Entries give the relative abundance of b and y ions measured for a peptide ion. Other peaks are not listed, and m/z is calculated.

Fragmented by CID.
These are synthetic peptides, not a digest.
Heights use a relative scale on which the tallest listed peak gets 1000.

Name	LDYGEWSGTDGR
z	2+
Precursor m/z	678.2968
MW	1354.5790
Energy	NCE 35
        Peak          m/z     Relative   annotation
           1      229.118           47           b2
           2      232.140          115           y2
           3      296.638            3       y6(2+)
           4      347.167           90           y3
           5      392.182           53           b3
           6      448.215           79           y4
           7      449.203           65           b4
           8      454.199            7       y8(2+)
           9      482.710            8       y9(2+)
          10      505.237          564           y5
          11      564.241          869      y10(2+)
          12      578.246          392           b5
          13      592.269          702           y6
          14      621.755           41      y11(2+)
          15      764.325          367           b6
          16      778.348         1000           y7
          17      851.357          246           b7
          18      907.390          187           y8
          19      908.378           91           b8
          20      964.412          397           y9
          21     1009.426           34           b9
          22     1124.453          160          b10
          23     1127.475          165          y10
          24     1181.475           15          b11
          25     1242.502           31          y11

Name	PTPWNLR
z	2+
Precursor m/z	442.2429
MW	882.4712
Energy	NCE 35
        Peak          m/z     Relative   annotation
           1      175.119            3           y1
           2      199.108          259           b2
           3      288.203            2           y2
           4      296.160            2           b3
           5      343.193          577       y5(2+)
           6      393.716           44       y6(2+)
           7      402.246            9           y3
           8      482.240            2           b4
           9      588.325           21           y4
          10      596.283            1           b5
          11      685.378         1000           y5
          12      709.367            2           b6
          13      786.426           18           y6

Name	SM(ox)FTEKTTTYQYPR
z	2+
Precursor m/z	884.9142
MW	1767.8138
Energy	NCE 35
        Peak          m/z     Relative   annotation
           1      272.172           60           y2
           2      382.143           46           b3
           3      421.192            4       b7(2+)
           4      435.235          113           y3
           5      483.191           39           b4
           6      515.254           12       y8(2+)
           7      522.239            4       b9(2+)
           8      563.294          101           y4
           9      579.301           39       y9(2+)
          10      612.233           65           b5
          11      643.822           30      y10(2+)
          12      694.346          137      y11(2+)
          13      726.357          235           y5
          14      740.328           49           b6
          15      749.332           18      b12(2+)
          16      767.880          393      y12(2+)
          17      797.858           11      b13(2+)
          18      827.405          249           y6
          19      841.376          281           b7
          20      841.398          281      y13(2+)
          21      928.452          458           y7
          22      942.424           42           b8
          23     1029.500         1000           y8
          24     1043.471           37           b9
          25     1157.595          460           y9
          26     1206.535           37          b10
          27     1286.638          179          y10
          28     1334.593           50          b11
          29     1387.685          114          y11
          30     1497.657           70          b12
          31     1534.754           50          y12
          32     1594.709            6          b13